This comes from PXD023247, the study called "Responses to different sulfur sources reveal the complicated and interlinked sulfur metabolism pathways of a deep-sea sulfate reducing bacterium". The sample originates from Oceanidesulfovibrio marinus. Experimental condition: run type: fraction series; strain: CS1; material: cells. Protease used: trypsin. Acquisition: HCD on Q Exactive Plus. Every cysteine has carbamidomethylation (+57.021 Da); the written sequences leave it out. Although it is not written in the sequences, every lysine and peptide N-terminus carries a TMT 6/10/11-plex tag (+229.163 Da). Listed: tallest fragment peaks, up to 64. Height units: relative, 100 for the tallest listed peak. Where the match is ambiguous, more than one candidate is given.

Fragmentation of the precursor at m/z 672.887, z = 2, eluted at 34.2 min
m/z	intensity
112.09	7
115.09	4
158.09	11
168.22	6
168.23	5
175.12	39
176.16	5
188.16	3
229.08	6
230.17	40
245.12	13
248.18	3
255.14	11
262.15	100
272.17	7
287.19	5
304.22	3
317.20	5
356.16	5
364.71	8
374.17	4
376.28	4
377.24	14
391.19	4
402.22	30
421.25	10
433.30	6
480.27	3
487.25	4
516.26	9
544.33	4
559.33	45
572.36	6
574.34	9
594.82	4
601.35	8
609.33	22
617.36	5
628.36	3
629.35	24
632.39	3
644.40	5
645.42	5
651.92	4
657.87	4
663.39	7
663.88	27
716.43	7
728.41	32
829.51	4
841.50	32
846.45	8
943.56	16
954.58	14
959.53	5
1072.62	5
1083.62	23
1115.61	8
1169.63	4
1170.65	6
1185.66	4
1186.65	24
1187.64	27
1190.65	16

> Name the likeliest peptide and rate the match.
GDNIVLLESR
Match probability: 99%
Could also be: none

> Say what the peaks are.
112.09 is Imm-R-NH3, 158.09 is y1-NH3, 175.12 is y1, 230.17 is cleaved tag, 245.12 is y2-NH3, 262.15 is y2, 287.19 is b1, 374.17 is y3-NH3, 391.19 is y3, 402.22 is b2, 487.25 is y4-NH3, 516.26 is b3, 601.35 is a4, 617.36 is y5, 629.35 is b4, 663.88 is precursor-H2O^2+, 716.43 is y6, 728.41 is b5, 829.51 is y7, 841.50 is b6, 943.56 is y8, 954.58 is b7, 1083.62 is b8, 1170.65 is b9

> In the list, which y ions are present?
y1, y2, y3, y5, y6, y7 and y8.

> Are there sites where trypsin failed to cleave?
Missed cleavages: none.

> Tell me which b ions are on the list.
b1, b2, b3, b4, b5, b6, b7, b8 and b9.

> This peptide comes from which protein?
HD domain-containing protein (E8L03_11920, A0ABX6NG90), residues 127 to 136.